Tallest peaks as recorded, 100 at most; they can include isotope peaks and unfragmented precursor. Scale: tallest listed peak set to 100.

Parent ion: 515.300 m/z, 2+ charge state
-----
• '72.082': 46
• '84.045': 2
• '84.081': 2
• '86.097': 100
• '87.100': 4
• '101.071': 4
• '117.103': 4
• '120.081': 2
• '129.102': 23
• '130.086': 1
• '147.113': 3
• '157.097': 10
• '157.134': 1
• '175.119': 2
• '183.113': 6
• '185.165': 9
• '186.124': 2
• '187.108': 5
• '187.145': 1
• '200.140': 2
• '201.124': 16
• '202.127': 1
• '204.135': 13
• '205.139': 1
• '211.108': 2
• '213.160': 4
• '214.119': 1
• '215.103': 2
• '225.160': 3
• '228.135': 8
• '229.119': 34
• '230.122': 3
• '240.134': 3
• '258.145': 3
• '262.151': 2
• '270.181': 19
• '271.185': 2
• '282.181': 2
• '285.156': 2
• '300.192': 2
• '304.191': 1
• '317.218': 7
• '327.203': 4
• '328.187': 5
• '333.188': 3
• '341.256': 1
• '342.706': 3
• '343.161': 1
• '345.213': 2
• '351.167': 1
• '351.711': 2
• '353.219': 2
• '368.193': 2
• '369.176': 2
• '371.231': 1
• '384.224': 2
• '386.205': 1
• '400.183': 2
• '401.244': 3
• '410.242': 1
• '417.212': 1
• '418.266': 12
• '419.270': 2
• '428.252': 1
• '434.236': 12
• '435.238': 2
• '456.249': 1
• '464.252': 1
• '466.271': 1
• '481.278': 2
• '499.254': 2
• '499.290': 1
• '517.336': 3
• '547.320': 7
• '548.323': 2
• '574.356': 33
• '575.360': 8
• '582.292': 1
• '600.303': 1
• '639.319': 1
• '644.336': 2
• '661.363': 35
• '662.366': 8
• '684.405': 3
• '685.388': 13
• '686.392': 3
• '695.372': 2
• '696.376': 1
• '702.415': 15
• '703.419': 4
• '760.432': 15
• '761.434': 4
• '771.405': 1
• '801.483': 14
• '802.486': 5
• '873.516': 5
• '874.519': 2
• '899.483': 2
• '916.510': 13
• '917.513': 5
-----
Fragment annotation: 147.11: y1, 204.14: y2, 317.22: y3, 418.27: y4, 517.34: y5, 574.36: y6, 702.42: y7, 351.71: y7++, 801.48: y8, 401.24: y8++, 916.51: y9, 229.12: b2, 328.19: b3, 456.25: b4, 129.10: y1-H2O, 130.09: y1-NH3, 186.12: y2-H2O, 187.11: y2-NH3, 684.41: y7-H2O, 685.39: y7-NH3, 342.71: y7-H2O++, 899.48: y9-NH3, 211.11: b2-H2O, 695.37: b7-H2O, 201.12: a2, 300.19: a3, 428.25: a4, 157.10: internal-GV, 200.14: internal-VQ-CO, 215.10: internal-DV, 228.14: internal-VQ, 240.13: internal-GVT-H2O, 258.15: internal-GVT, 285.16: internal-VQG, 343.16: internal-DVQ, 371.23: internal-GVTI, 384.22: internal-VQGV, 386.21: internal-QGVT, 400.18: internal-DVQG, 72.08: immonium V, 84.05: immonium Q-NH3, 84.08: immonium K-NH3, 86.10: immonium L/I, 101.07: immonium Q, 87.10: immonium L/I isotope, 202.13: a2 isotope, 205.14: y2 isotope, 230.12: b2 isotope, 419.27: y4 isotope, 575.36: y6 isotope, 686.39: y7-NH3 isotope, 696.38: b7-H2O isotope, 703.42: y7 isotope, 802.49: y8 isotope, 917.51: y9 isotope
Match: IDVQGVTIGK
Match probability: 99%
Elemental formula: C45H80N12O15 | Bond coverage: 9 of 9 | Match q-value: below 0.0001 | Taxon: Cupriavidus necator | Neutral mass: 1028.585 Da | Residues the ladder does not order: none

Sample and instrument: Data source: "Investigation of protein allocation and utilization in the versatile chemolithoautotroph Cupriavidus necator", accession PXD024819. This one is from Cupriavidus necator H16. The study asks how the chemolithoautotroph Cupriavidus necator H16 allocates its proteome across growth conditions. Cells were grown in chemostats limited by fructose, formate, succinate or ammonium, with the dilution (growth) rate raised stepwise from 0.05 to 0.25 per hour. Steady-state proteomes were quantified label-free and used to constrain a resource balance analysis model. Peptides were generated by digestion with trypsin. Peptides were fragmented with HCD and the spectra were recorded on Q Exactive HF.